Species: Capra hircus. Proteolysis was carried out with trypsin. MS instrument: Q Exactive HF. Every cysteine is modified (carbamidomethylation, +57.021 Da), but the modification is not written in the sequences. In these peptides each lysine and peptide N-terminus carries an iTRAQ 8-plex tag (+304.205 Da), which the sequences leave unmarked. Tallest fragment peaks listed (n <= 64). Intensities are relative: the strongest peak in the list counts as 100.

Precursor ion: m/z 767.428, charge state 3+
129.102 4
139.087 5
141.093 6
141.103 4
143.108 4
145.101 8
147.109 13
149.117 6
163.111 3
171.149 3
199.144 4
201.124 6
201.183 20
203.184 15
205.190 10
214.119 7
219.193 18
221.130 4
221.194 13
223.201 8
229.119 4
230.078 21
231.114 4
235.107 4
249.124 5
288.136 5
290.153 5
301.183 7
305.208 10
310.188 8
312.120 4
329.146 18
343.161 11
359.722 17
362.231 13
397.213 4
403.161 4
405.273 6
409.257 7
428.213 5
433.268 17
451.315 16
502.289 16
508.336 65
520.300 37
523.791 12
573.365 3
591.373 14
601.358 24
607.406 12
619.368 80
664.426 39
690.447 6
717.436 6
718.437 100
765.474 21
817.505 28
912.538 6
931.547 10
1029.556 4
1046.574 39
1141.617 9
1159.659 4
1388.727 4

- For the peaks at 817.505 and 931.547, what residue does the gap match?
  The step is 114.042; asparagine (N) has residue mass 114.043 and matches it.

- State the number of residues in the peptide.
  A total of 18 residues.

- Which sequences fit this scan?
  1. GASVVVNDLGGDFTGVGK (99%)

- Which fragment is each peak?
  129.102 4 ?
139.087 5 ?
141.093 6 ?
141.103 4 ?
143.108 4 ?
145.101 8 ?
147.109 13 ?
149.117 6 ?
163.111 3 ?
171.149 3 VV-CO internal
199.144 4 VV internal
201.124 6 DL-CO internal
201.183 20 ?
203.184 15 ?
205.190 10 ?
214.119 7 VN internal
219.193 18 ?
221.130 4 FT-CO internal
221.194 13 ?
223.201 8 ?
229.119 4 DL internal
230.078 21 ND internal
231.114 4 FT-H2O internal
235.107 4 ?
249.124 5 FT internal
288.136 5 ?
290.153 5 ?
301.183 7 ?
305.208 10 tag ion
310.188 8 ?
312.120 4 ?
329.146 18 VND internal
343.161 11 NDL internal
359.722 17 ?
362.231 13 b1
397.213 4 ?
403.161 4 ?
405.273 6 a2
409.257 7 ?
428.213 5 VVND internal
433.268 17 b2
451.315 16 y1
502.289 16 b3-H2O
508.336 65 y2
520.300 37 b3
523.791 12 ?
573.365 3 ?
591.373 14 a4
601.358 24 b4-H2O
607.406 12 y3
619.368 80 b4
664.426 39 y4
690.447 6 ?
717.436 6 ?
718.437 100 b5
765.474 21 y5
817.505 28 b6
912.538 6 y6
931.547 10 b7
1029.556 4 b8-NH3
1046.574 39 b8
1141.617 9 y9
1159.659 4 b9
1388.727 4 b12

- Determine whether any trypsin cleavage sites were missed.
  No missed cleavages.

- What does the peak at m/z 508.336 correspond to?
  The ion y2 gives the peak at m/z 508.336; it corresponds to the last 2 residues (GK), charge 1+.